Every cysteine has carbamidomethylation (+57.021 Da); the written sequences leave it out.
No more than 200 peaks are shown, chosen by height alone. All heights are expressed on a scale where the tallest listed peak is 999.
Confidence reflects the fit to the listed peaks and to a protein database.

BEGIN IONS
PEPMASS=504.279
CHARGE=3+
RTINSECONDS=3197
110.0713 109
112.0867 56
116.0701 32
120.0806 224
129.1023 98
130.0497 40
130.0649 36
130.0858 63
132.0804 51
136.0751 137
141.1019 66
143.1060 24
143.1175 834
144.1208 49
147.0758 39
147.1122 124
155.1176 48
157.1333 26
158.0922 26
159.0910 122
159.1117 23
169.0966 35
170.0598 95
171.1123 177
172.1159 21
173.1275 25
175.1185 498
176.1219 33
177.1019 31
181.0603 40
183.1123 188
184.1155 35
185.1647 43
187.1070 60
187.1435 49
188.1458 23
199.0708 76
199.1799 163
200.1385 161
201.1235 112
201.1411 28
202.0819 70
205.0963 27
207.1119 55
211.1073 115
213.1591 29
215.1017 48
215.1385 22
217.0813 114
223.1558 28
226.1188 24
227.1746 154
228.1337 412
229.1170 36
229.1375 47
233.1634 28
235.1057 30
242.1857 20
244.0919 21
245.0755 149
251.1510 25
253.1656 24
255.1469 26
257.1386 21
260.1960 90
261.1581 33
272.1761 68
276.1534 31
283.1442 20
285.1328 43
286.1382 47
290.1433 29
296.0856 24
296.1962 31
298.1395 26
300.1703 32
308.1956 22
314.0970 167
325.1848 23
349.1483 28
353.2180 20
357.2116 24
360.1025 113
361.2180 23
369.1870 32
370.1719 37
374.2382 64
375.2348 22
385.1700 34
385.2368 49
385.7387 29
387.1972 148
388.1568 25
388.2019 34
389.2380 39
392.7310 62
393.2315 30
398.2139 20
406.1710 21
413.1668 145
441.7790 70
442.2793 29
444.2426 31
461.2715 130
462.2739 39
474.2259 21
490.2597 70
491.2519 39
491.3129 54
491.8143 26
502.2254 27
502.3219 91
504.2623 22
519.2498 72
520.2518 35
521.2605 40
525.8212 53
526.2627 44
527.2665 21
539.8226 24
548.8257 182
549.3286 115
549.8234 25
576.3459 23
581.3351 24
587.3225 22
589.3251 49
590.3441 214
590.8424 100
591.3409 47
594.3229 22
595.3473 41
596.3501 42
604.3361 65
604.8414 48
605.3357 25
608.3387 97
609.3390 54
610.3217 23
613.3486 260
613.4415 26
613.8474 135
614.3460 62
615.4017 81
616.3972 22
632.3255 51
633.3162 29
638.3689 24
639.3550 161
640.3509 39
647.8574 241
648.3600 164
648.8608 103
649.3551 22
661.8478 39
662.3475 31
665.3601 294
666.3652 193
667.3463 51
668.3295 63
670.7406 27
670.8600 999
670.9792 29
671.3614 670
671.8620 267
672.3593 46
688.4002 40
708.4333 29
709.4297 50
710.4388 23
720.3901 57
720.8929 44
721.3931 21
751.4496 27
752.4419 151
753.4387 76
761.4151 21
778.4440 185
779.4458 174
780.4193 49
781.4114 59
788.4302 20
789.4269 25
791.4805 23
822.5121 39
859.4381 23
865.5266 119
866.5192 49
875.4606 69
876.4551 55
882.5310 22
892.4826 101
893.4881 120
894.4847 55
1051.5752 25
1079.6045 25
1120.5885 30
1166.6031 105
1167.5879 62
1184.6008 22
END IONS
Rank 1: AVDES(+27.99)VLLLRPDR, probability 90%
Modifications: formylation on S5
Molecular formula: C65H111N19O22
Calculated monoisotopic mass: 1509.8151 Da
Explained intensity: 38%
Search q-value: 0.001
Source protein: Alpha-2-macroglobulin-like protein 1 (A2ML1, A8K2U0)
Interpreted peaks: 112.0867 is imm R-NH3, 143.1175 is a2, 144.1208 is a2 isotope, 158.0922 is y1-NH3, 171.1123 is b2, 172.1159 is b2 isotope, 175.1185 is y1, 176.1219 is y1 isotope, 286.1382 is b3, 290.1433 is y2, 360.1025 is DES(+27.99) internal, 369.1870 is y3-H2O, 370.1719 is y3-NH3, 385.2368 is y6++, 385.7387 is y6++ isotope, 387.1972 is y3, 388.2019 is y3 isotope, 441.7790 is y7++, 442.2793 is y7++ isotope, 491.3129 is y8++, 491.8143 is y8++ isotope, 539.8226 is y9-H2O++, 548.8257 is y9++, 549.3286 is y9++ isotope, 604.3361 is y10-H2O++, 604.8414 is y10-H2O++ isotope, 613.3486 is y10++, 613.8474 is y10++ isotope, 614.3460 is y10++ 2nd isotope, 638.3689 is y5-H2O, 639.3550 is y5-NH3, 670.8600 is y11++, 671.3614 is y11++ isotope, 671.8620 is y11++ 2nd isotope, 672.3593 is y11++ 3rd isotope, 720.3901 is y12++, 720.8929 is y12++ isotope, 721.3931 is y12++ 2nd isotope, 751.4496 is y6-H2O, 752.4419 is y6-NH3, 753.4387 is y6-NH3 isotope, 865.5266 is y7-NH3

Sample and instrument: Sample origin: Homo sapiens. Salivary proteins methanol/chloroform precipitated, FASP trypsin digestion, C18 desalting; nanoLC C18 (60 min 6-40% acetonitrile gradient) on Q Exactive Orbitrap, top-10 data-dependent acquisition, positive mode. Conditions of this sample: material: saliva. Protease used: trypsin. Instrument and fragmentation method: Q Exactive, HCD.